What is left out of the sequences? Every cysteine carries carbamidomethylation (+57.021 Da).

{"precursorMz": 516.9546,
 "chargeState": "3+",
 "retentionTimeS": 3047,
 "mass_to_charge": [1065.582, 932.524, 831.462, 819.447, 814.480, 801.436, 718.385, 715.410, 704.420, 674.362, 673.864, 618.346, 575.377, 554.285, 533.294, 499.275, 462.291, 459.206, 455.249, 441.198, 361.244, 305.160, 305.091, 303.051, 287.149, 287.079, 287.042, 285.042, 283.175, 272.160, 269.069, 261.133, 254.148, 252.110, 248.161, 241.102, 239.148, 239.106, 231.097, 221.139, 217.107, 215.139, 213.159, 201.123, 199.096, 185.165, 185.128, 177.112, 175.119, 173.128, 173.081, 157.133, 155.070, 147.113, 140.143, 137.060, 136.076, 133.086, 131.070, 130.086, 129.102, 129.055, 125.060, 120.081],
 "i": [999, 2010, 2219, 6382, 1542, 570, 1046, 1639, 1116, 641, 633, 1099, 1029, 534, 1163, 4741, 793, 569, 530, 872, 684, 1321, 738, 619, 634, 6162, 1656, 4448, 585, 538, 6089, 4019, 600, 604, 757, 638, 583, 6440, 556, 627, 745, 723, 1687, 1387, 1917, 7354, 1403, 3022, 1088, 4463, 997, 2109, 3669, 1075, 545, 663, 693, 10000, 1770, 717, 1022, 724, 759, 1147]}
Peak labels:
mz,ion
175.119,y1
715.410,y6
814.480,y7
1065.582,y10
533.294,y10++
618.346,y12++
718.385,y14++
185.128,b2
673.864,y13-H2O++
157.133,a2
674.362,y13-H2O++ isotope
Suggested sequence: LAEGLGGHVEQLVAR (confidence 0.90)
Mods: none
Formula: C67H113N21O21
Theoretical neutral mass: 1547.8420 Da
Mass error: -0.0 ppm
Intensity explained: 11%
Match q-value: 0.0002
Source protein: Transportin-2 (TNPO2, O14787)
Protein positions: 648-662
Species: Homo sapiens
Observed mass: 1547.842 Da
Order not shown by the fragments: G4-L5, G6-H8, E10-A14

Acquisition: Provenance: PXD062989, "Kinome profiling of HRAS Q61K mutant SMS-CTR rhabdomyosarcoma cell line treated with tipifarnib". Taxonomy: Homo sapiens. Sample conditions: strain: SMS-CTR; material: rhabdomyosarcoma cell line; genotype: HRAS Q61K mutant; extract: multiplexed kinase inhibitor bead enrichment. Protein digestion was performed with trypsin. The peptide ions were fragmented by HCD; the mass spectrometer was Q Exactive HF.